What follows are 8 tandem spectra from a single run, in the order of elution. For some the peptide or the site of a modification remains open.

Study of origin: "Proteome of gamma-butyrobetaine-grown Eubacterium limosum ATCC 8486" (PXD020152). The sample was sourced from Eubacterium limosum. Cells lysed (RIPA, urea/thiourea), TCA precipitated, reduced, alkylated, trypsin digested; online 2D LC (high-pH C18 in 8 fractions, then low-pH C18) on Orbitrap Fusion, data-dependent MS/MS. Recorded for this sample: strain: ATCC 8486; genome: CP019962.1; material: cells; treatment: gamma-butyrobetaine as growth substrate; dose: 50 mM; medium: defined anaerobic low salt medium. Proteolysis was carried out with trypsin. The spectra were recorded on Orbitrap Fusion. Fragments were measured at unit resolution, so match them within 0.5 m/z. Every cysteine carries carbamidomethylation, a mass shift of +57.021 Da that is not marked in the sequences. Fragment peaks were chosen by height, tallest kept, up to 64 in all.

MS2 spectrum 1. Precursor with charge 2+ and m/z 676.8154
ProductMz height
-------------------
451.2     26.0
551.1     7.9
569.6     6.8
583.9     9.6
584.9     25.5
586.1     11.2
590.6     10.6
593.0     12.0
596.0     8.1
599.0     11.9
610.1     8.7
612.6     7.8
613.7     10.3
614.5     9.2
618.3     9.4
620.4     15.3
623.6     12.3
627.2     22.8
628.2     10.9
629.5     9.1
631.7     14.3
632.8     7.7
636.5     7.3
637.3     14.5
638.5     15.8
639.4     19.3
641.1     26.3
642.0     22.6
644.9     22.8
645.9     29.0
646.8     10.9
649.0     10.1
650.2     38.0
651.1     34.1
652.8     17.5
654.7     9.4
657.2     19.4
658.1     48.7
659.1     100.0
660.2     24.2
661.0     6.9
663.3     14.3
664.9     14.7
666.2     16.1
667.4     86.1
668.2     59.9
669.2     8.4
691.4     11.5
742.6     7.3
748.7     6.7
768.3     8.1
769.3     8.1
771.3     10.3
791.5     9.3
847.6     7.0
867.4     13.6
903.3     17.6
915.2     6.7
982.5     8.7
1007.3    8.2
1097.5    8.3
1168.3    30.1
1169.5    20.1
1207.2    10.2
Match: AIADN[+0.9840]VEYEAEK
ID confidence: 98%
Could also be: none
Fragment assignments:
768.3  y6
867.4  y7
1097.5  y9
1168.3  y10
641.1  y11²⁺
667.4  precursor-H2O²⁺
1169.5  y10+i

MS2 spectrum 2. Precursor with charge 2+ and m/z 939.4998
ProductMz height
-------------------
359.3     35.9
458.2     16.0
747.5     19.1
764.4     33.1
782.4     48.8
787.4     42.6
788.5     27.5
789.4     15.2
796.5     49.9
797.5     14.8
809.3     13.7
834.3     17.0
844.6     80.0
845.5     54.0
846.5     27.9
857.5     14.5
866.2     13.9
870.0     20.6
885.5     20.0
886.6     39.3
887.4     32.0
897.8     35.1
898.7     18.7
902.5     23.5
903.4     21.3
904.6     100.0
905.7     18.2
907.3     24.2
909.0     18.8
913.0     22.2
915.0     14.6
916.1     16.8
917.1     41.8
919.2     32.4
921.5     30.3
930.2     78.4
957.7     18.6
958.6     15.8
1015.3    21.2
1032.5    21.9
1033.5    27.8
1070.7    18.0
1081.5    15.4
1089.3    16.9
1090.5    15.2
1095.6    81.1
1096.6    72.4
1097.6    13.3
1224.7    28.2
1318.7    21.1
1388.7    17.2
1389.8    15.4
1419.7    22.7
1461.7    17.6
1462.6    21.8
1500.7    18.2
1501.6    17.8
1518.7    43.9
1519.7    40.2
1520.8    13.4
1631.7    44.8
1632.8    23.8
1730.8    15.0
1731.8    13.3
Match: LM[+15.9949]TQYEPTTPIAVIQR selected as M+1
ID confidence: 80%
Could also be: none
Fragment assignments:
796.5  y7
1095.6  y10
1224.7  y11
782.4  b6
1081.5  b9
1461.7  b13
764.4  b6-H2O
930.2  precursor-H2O²⁺
797.5  y7+i

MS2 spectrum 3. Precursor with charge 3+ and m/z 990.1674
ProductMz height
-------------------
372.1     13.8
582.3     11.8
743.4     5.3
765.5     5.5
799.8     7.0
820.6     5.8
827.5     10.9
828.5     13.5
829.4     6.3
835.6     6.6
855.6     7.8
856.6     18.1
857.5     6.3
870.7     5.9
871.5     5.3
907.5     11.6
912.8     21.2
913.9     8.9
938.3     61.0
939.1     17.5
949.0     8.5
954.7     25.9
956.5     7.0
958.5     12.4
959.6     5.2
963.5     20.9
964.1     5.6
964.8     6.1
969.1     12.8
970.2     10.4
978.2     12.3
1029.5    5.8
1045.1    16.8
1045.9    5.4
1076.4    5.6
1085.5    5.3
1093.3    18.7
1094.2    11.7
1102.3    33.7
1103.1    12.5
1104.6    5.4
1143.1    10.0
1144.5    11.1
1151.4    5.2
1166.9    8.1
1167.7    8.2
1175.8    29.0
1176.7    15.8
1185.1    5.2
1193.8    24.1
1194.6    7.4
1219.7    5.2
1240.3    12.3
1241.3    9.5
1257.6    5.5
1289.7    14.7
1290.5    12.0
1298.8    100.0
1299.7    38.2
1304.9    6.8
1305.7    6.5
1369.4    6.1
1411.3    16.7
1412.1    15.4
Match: TEEEEFNTIYNLNVVTIPTNKPM[+15.9949]VR selected as M+1
ID confidence: 90%
Could also be: none
Fragment assignments:
958.5  y8
856.6  y15²⁺
938.3  y16²⁺
1102.3  y19²⁺
1175.8  y20²⁺
1240.3  y21²⁺
827.5  y21³⁺
1304.9  y22²⁺
1369.4  y23²⁺
765.5  b6
949.0  b16²⁺
1104.6  b19²⁺
963.5  b8-NH3
1076.4  b9-NH3
1045.1  y18²⁺ or b18-H2O²⁺
1093.3  b9 or y19-H2O²⁺
959.6  y8+i

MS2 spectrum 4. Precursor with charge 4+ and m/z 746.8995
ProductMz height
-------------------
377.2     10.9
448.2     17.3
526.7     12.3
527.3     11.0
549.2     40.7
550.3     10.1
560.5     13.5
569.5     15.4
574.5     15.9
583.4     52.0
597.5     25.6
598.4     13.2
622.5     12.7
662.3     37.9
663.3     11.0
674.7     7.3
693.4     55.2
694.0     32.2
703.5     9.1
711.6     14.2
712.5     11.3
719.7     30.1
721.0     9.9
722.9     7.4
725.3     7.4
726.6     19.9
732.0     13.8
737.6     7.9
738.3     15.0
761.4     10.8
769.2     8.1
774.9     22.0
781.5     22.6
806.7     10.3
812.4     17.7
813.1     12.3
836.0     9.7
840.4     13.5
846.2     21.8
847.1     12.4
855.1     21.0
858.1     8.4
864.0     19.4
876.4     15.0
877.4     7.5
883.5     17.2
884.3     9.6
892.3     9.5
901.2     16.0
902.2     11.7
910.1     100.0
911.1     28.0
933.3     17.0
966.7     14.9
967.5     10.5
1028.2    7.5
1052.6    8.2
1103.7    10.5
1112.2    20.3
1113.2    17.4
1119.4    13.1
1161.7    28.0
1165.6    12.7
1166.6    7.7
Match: KVVISAPAGNDLPTVVFGVNEDVLTADDK selected as M+1
ID confidence: 99%
Could also be: none
Fragment assignments:
377.2  y3
448.2  y4
549.2  y5
662.3  y6
876.4  y8
1119.4  y10
560.5  y10²⁺
910.1  y17²⁺
966.7  y18²⁺
527.3  b5
1052.6  b11
1165.6  b12
583.4  b12²⁺
732.0  b15²⁺
781.5  b16²⁺
855.1  b17²⁺
883.5  b18²⁺
933.3  b19²⁺
1112.2  b22²⁺
1161.7  b23²⁺
722.9  b15-H2O²⁺
761.4  y7 or y14²⁺
550.3  y5+i
663.3  y6+i
877.4  y8+i
1166.6  b12+i

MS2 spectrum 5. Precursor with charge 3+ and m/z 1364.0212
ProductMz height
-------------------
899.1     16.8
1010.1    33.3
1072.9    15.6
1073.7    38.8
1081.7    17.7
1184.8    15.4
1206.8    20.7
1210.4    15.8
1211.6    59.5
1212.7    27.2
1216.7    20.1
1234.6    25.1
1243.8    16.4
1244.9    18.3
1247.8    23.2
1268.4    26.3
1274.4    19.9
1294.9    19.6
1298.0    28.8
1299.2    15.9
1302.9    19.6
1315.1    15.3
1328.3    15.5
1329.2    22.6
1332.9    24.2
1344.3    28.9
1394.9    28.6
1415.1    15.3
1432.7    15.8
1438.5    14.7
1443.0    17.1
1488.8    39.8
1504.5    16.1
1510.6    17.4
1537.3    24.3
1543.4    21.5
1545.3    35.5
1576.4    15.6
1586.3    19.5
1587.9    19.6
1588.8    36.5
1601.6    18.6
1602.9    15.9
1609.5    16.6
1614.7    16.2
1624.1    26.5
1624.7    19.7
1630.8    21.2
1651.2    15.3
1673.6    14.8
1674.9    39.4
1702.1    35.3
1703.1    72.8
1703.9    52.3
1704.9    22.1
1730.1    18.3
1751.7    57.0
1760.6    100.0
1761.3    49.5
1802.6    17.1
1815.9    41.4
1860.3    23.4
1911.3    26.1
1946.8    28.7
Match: LSATAQN[+0.9840]GTASLSVAENTEVAKEDFQNTPIVLSLTSEPR
ID confidence: 25%
Could also be: LSATAQNGTASLSVAEN[+0.9840]TEVAKEDFQNTPIVLSLTSEPR, 5%; LSATAQNGTASLSVAENTEVAKEDFQN[+0.9840]TPIVLSLTSEPR, 5%
Localization is not certain.
Fragment assignments (first sequence):
1211.6  y11
1702.1  y15
1294.9  y23²⁺
1394.9  y25²⁺
1587.9  y29²⁺
1332.9  b26²⁺
1488.8  b29²⁺
1545.3  b30²⁺
1651.2  b32²⁺
1751.7  b34²⁺
1072.9  b22²⁺ or y19²⁺
1212.7  y11+i

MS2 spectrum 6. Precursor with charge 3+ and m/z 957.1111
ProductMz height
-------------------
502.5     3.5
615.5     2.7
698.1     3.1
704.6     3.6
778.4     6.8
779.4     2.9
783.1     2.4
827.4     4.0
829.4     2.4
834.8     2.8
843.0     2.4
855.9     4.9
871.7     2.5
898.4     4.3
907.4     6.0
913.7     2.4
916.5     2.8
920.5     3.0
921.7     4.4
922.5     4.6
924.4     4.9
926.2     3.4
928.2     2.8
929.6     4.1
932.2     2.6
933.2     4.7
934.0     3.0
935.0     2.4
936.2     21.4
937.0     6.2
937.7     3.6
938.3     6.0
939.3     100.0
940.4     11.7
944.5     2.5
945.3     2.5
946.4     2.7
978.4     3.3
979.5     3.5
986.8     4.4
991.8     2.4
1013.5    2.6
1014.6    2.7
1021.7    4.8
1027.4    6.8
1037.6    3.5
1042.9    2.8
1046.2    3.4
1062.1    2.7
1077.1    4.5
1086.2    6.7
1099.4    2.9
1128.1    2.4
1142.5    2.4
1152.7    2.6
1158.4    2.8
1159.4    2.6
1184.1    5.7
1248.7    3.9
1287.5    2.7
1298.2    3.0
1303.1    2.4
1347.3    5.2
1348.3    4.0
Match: EAELAALEAEMEQDDTGSAEYIEVVR selected as M+1
ID confidence: 90%
Could also be: none
Fragment assignments:
778.4  y6
907.4  y7
855.9  y15²⁺
1142.5  y20²⁺
827.4  b8
898.4  b9
1027.4  b10
1287.5  b12
779.4  y6+i

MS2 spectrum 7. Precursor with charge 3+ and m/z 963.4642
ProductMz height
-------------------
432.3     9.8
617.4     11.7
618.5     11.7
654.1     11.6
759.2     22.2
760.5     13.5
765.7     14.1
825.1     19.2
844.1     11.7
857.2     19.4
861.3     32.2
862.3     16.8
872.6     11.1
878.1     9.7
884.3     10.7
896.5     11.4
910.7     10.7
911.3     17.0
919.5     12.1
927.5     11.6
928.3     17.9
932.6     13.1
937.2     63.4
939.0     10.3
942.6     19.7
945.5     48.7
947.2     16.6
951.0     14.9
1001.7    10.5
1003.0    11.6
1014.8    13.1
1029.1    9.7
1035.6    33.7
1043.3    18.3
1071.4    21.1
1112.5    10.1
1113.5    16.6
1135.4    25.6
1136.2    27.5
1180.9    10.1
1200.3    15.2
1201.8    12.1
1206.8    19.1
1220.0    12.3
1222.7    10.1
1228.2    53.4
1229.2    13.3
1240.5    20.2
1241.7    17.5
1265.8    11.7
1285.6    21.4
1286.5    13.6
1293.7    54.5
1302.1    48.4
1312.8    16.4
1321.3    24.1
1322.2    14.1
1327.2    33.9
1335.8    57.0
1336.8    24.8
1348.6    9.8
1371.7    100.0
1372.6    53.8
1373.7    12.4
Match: LAALGQNDTDLQMPIMTN[+0.9840]VGDEAWGVK
ID confidence: 75%
Could also be: LAALGQNDTDLQ[+0.9840]MPIMTNVGDEAWGVK, 5%
Localization is not certain.
Fragment assignments (first sequence):
861.3  y8
759.2  y14²⁺
825.1  y15²⁺
945.5  y17²⁺
1003.0  y18²⁺
884.3  b9
1112.5  b11
1240.5  b12
857.2  b16²⁺
1014.8  b19²⁺
1043.3  b20²⁺
1293.7  b24²⁺
1371.7  b26²⁺ or b13
862.3  y8+i
1241.7  b12+i

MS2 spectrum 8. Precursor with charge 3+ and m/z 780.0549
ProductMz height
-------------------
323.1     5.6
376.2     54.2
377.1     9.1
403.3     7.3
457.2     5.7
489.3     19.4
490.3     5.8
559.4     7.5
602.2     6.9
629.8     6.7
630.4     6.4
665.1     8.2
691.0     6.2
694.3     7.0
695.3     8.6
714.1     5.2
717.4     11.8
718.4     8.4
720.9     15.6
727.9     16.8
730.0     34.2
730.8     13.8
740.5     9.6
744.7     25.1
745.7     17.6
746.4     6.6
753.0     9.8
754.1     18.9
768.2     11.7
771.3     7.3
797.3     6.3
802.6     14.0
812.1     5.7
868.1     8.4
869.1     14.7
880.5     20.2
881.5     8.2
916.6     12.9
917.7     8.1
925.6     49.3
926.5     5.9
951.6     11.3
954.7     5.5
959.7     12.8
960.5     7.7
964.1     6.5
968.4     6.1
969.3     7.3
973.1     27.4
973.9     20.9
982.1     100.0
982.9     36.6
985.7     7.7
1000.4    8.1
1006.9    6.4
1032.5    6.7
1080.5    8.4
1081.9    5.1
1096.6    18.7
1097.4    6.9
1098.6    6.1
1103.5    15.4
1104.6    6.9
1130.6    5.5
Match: KN[+0.9840]GVLEEATWEEAYDLITQK
ID confidence: 85%
Could also be: none
Fragment assignments:
376.2  y3
489.3  y4
717.4  y6
880.5  y7
951.6  y8
1080.5  y9
771.3  b7
629.8  b11²⁺
694.3  b12²⁺
730.0  b13²⁺
869.1  b15²⁺
925.6  b16²⁺
982.1  b17²⁺
1032.5  b18²⁺
720.9  b13-H2O²⁺
802.6  b14-H2O²⁺
916.6  b16-H2O²⁺
973.1  b17-H2O²⁺
1096.6  b19²⁺ or y19-H2O²⁺
377.1  y3+i
490.3  y4+i
881.5  y7+i